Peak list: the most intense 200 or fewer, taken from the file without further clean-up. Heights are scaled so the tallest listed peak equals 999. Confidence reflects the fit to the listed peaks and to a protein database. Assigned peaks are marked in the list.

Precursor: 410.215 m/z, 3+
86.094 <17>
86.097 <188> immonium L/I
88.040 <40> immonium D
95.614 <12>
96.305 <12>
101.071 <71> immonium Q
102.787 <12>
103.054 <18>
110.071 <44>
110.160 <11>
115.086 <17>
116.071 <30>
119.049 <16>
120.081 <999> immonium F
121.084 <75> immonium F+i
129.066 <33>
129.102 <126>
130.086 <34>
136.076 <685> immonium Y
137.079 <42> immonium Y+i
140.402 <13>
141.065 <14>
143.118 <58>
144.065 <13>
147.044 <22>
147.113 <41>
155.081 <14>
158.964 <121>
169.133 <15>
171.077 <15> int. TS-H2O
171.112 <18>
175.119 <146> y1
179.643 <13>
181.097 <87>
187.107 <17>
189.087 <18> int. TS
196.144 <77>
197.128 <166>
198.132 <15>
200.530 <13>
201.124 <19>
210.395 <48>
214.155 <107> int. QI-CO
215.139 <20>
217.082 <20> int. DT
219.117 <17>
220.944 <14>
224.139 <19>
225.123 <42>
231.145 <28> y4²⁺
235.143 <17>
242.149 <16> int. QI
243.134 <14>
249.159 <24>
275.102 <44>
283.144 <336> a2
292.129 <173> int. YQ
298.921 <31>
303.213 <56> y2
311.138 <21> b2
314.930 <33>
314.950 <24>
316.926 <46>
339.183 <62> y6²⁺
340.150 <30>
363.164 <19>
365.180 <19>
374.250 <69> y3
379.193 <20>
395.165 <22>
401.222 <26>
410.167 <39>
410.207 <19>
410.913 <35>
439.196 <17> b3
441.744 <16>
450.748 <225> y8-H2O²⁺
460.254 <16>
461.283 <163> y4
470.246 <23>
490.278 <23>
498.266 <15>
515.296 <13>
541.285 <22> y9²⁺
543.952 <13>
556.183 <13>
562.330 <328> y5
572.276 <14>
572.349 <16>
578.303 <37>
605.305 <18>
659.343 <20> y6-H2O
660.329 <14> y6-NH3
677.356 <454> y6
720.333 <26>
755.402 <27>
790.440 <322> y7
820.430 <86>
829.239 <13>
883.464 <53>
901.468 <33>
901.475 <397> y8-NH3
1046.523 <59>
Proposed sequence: FYQIDTSAKR, almost certain, 99%
Formula: C55H85N15O17
Calculated monoisotopic mass: 1227.6248 Da
Bonds covered: 9 of 9
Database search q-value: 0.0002

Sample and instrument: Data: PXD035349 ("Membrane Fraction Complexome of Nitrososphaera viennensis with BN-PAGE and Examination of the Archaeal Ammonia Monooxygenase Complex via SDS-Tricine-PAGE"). Sample origin: Nitrososphaera viennensis EN76. Recorded for this sample: strain: EN76; material: membrane fraction; medium: freshwater medium with ammonium chloride and pyruvate; setting: continuous bioreactor culture; extract: n-dodecyl-beta-D-maltoside solubilised membrane proteins, gel bands. The enzyme used for digestion was trypsin. Note that the instrument was Q Exactive HF. Note that fragments of known charge are reported as if singly charged.